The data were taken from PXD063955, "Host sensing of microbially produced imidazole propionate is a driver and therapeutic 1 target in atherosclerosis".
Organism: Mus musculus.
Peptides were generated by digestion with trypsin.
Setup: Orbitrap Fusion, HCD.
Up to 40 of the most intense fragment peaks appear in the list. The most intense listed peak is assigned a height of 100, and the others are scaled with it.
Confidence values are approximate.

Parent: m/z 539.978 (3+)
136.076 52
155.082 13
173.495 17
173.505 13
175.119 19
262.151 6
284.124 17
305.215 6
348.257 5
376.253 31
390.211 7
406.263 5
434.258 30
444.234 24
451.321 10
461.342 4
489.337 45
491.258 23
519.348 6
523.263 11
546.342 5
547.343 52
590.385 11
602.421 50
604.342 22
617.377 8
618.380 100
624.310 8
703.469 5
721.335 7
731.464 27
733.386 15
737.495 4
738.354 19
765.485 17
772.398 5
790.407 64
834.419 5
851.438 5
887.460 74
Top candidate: [TMTpro]-ELALPGELTQSR (0.99)
Modifications: a TMTpro tag on the N-terminus
Elemental formula: C64[13C]7H121N17[15N]2O23
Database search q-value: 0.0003
Protein match: Vacuolar protein sorting-associated protein 26A (Vps26a, P40336)
Organism: Mus musculus
Identified fragments:
ion	m/z
int. PG	155.08
y1	175.12
y2	262.15
int. PGE	284.12
tag ion	305.22
y3	390.21
a1	406.26
b1	434.26
y8^2	444.23
y4	491.26
a2	519.35
b2	547.34
a3	590.39
y5	604.34
b3	618.38
a4	703.47
b4	731.46
y6	733.39
y7-H2O	772.40
y7	790.41
y8	887.46